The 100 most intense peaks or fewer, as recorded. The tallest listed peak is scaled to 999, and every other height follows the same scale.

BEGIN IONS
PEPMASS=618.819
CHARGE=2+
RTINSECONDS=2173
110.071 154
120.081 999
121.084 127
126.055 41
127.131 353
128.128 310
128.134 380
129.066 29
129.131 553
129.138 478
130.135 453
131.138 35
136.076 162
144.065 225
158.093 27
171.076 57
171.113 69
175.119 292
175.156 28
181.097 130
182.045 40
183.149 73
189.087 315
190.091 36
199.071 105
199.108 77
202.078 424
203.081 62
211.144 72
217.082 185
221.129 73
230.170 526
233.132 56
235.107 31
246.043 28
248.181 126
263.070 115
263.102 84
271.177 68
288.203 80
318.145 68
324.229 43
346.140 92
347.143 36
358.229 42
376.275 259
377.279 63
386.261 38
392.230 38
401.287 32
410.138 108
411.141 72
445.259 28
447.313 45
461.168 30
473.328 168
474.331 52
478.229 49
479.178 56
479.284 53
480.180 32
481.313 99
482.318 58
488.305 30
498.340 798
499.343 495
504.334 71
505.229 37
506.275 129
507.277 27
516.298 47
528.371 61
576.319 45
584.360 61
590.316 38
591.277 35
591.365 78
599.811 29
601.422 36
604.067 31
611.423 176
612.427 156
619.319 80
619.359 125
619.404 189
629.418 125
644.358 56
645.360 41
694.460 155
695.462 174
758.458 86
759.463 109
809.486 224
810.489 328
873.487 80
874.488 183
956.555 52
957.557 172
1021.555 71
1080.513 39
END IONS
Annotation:
y1: 175.119
y2: 288.203
y3: 401.287
y4: 498.340
y5: 611.423
y6: 758.458
y7: 873.487
b2: 217.082
b4: 479.178
y1-NH3: 158.093
y2-NH3: 271.177
y4-NH3: 481.313
y6-CH4SO: 694.460
y7-CH4SO: 809.486
y8-CH4SO: 956.555
b2-H2O: 199.071
b3-H2O: 346.140
b4-H2O: 461.168
a2: 189.087
IPI internal: 324.229
FDM(ox) internal: 410.138
F immonium: 120.081
reporter ion: 127.131
reporter ion: 128.128
reporter ion: 128.134
reporter ion: 129.131
reporter ion: 129.138
reporter ion: 130.135
reporter ion: 131.138
F immonium 13C: 121.084
a2 13C: 190.091
b3-H2O 13C: 347.143
b4 13C: 480.180
y4-NH3 13C: 482.318
y4 13C: 499.343
Top candidate: DTFDM(ox)IPILR (firm)
Modified residues: oxidation on M5
Molecular formula: C55H89N13O17S
Intensity explained: 54%

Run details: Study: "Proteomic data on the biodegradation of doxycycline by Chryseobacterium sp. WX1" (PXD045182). The material is from Chryseobacterium sp. P567. Sample conditions: strain: WX1; material: cells; time: 24 h; medium: doxycycline degradation medium. The proteins underwent trypsin digestion. MS/MS on Orbitrap Exploris 480, fragmentation by HCD.